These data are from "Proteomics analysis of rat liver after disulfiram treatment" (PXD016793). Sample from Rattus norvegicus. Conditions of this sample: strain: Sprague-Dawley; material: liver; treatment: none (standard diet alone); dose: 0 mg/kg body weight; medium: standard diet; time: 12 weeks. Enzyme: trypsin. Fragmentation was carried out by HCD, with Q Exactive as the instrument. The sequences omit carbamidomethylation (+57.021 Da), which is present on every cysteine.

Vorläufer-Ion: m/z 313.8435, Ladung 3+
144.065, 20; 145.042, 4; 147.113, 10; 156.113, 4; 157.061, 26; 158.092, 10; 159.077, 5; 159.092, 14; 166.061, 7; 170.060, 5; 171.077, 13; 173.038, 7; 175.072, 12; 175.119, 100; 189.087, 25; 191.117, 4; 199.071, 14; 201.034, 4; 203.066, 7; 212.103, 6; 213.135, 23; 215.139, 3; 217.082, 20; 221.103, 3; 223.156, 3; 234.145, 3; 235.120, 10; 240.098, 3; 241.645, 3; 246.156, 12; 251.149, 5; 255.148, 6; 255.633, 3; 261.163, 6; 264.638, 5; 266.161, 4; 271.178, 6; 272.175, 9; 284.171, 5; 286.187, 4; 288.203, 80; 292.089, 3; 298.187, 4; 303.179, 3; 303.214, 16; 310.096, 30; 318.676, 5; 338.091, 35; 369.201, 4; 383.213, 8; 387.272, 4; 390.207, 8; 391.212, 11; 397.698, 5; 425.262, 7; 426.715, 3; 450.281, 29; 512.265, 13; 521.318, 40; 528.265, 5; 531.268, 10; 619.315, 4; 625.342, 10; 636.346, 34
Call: KWLEHAR (prob. 95%)
Mods: none
Chemical formula: C43H66N14O10
Error: +0.0 ppm
Explained intensity: 21%
Backbone bonds with an ion: 5 of 6
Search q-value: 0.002
Neutral mass: 938.509 Da
Order not shown by the fragments: K1-W2
Annotated peaks: 158.092 -> b2(2+) | 159.092 -> immonium W | 175.119 -> y1 | 246.156 -> y2 | 383.213 -> y3 | 397.698 -> y6-NH3(2+) | 512.265 -> y4 | 625.342 -> y5